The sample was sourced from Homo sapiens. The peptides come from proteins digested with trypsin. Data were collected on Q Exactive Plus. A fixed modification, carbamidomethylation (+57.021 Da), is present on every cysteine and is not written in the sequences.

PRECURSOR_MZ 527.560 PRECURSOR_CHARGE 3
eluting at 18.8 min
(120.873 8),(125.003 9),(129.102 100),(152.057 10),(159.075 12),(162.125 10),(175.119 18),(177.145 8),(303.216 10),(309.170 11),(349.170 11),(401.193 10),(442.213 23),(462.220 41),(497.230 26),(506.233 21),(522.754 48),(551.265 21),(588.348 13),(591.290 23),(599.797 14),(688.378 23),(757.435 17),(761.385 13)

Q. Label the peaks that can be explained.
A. 175.12: y1 +R | 303.22: y2 +K | 309.17: y6(2+) | 761.39: y8 +GS | 522.75: y11(2+) +PGE | 551.27: y12(2+) +G | 599.80: y13(2+) +P | 159.08: b2 +AS

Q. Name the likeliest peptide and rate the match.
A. ASGS[+79.9663]PGPGEGSAGGEKR (good)

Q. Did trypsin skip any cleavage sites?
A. Missed cleavage count: 1; located after K16.

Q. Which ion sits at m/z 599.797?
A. m/z 599.797 is assigned as y13(2+), that is, the last 13 residues (PGPGEGSAGGEKR), charge 2+.